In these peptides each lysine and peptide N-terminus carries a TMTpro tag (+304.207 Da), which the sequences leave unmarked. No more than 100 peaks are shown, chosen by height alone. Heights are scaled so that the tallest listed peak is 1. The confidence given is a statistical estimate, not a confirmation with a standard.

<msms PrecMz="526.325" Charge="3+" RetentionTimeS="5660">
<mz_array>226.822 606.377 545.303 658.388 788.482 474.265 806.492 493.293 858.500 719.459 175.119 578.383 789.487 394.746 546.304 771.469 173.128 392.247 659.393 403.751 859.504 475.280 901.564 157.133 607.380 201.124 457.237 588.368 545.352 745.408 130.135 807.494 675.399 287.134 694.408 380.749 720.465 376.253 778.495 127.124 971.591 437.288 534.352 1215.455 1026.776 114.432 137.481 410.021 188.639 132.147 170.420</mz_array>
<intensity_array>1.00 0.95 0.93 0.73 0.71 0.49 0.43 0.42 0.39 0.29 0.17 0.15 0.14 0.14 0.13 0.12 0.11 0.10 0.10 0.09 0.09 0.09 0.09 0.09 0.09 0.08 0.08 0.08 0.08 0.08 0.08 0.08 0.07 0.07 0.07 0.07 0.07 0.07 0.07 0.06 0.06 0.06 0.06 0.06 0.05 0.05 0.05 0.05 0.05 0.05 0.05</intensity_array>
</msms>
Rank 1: STLLSILAGLER (confidence 0.65); STLLSLLAGLER (confidence 0.30)
I/L variants: identical fragment masses.
Precursor neutral mass: 1575.953 Da
Assignments (best match):
606.377,b(3)
545.303,y(5)
658.388,y(6)
788.482,b(5)-H2O
474.265,y(4)
806.492,b(5)
493.293,b(2)
858.500,y(8)
719.459,b(4)
175.119,y(1)
578.383,a(3)
789.487,b(5)-H2O 13C
546.304,y(5) 13C
771.469,y(7)
173.128,int LS-CO
392.247,b(1)
659.393,y(6) 13C
859.504,y(8) 13C
475.280,b(2)-H2O
901.564,b(6)-H2O
607.380,b(3) 13C
201.124,int LS
457.237,y(4)-NH3
588.368,b(3)-H2O
130.135,tag reporter
807.494,b(5) 13C
287.134,y(2)-NH3
720.465,b(4) 13C
778.495,a(5)
127.124,tag reporter
971.591,y(9)
132.147,tag reporter

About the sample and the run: Biological source: Bdellovibrio bacteriovorus HD100. The sample: strain: HD100 and K-12 MG1655; material: cell pellet; genotype: wild type; medium: Ca/HEPES buffer. The protease here was trypsin. Instrument of acquisition: Orbitrap Fusion Lumos.